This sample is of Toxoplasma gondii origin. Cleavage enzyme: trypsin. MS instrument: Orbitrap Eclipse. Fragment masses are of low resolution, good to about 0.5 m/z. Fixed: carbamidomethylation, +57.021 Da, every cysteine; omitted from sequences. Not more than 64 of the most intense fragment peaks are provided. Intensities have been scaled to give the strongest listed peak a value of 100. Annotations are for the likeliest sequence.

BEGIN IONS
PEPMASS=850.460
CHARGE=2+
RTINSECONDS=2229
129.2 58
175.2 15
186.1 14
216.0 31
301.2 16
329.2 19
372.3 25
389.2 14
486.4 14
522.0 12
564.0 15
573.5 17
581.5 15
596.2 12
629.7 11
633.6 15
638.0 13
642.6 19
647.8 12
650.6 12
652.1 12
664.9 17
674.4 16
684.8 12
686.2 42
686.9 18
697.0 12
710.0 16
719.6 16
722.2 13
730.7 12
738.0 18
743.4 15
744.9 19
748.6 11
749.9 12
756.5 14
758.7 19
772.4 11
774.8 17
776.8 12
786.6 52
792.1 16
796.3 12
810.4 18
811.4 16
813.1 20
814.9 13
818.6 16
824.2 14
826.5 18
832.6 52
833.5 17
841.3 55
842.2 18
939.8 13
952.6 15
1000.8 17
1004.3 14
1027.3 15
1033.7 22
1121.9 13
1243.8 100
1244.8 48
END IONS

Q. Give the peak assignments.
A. y4 (372.3), y5 (486.4), y6 (633.6), y10 (1033.7), y12 (1243.8), y13++ (686.2), b3 (216.0), b4 (329.2), y1-H2O (129.2), y2-H2O (186.1), b7-NH3 (650.6), a4 (301.2), y7-H2O or y14++ (743.4), precursor-H2O++ (841.3), y12 iso1 (1244.8)

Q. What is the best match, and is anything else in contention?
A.
1) SGAIKPIGSQQFNPAGK (99%)

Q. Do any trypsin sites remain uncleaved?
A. There are none.

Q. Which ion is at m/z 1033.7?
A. The ion y10 accounts for m/z 1033.7: the last 10 residues (GSQQFNPAGK), charge 1+.

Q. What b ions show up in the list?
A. b3 and b4.

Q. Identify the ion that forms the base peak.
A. You are looking at y12 at m/z 1243.8, which corresponds to the last 12 residues (PIGSQQFNPAGK), charge 1+.